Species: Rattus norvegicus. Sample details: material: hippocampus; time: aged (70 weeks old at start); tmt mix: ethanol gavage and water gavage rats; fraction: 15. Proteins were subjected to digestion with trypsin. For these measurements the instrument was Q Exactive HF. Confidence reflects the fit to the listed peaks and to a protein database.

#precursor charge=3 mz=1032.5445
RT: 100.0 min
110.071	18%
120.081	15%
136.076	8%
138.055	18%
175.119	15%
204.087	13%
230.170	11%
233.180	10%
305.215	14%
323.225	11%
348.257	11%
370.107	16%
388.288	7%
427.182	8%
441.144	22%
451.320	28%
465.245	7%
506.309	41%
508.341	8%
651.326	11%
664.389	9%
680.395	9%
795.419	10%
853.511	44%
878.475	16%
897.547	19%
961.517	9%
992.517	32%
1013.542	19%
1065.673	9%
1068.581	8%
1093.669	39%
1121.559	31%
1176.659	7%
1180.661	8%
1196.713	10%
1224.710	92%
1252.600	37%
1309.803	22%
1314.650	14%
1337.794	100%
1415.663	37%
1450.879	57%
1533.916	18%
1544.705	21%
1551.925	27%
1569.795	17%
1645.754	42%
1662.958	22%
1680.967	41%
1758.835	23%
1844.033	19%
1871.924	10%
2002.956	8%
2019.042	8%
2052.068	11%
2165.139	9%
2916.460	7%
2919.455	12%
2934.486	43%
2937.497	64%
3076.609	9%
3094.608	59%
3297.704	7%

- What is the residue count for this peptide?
  Its length is 21 residues.

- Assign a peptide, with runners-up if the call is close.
  [TMTpro]-C[Carbamidomethyl]K[TMTpro]PVMIITEYMENGSLDAFLR (0.99)

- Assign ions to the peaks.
  Imm-F: 120.081
Imm-Y: 136.076
y1: 175.119
intact tag: 305.215
b1: 465.245
y4: 506.309
y8: 878.475
b2: 897.547
y9: 992.517
a4: 1065.673
b4: 1093.669
y10: 1121.559
a5: 1196.713
b5: 1224.710
y11: 1252.600
a6: 1309.803
b6: 1337.794
y12: 1415.663
b7: 1450.879
b8-H2O: 1533.916
y13: 1544.705
b8: 1551.925
y14: 1645.754
b9-H2O: 1662.958
b9: 1680.967
y15: 1758.835
b10: 1844.033
y16: 1871.924
y17: 2002.956

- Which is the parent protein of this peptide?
  receptor protein-tyrosine kinase (Epha4, D3ZZK3), residues 692 to 712.